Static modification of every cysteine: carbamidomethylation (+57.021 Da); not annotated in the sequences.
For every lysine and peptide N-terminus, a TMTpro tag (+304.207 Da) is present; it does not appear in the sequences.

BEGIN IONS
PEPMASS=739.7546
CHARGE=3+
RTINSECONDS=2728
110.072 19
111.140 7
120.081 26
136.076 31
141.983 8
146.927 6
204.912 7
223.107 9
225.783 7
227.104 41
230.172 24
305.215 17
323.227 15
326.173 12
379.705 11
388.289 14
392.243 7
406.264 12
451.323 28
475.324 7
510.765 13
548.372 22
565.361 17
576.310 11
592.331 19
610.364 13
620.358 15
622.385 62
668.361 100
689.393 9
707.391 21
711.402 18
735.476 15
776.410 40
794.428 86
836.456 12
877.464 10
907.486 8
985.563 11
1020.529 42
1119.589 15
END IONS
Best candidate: SIDSSPEVISYLGNK, 90%
PTMs: only the fixed ones
Calculated mass: 2216.2186 Da
Precursor mass error: +10.5 ppm
Backbone bonds with an ion: 11 of 14
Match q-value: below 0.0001
Precursor neutral mass: 2216.242 Da
Identified fragments:
- b5, 794.428
- y3, 622.385
- b7, 1020.529
- int(PE), 227.104
- b5-18, 776.410
- immonium Y, 136.076
- y1, 451.323
- b4, 707.391
- y2, 565.361
- whole tag, 305.215
- b8, 1119.589
- b3, 620.358
- y4, 735.476
- int(PEV), 326.173
- y6, 985.563
- b1, 392.243

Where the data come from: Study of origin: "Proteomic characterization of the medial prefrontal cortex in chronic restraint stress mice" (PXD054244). Taxon: Mus musculus. Experimental condition: material: medial prefrontal cortex. Proteins were cut into peptides with trypsin. The spectra were recorded on Orbitrap Fusion Lumos.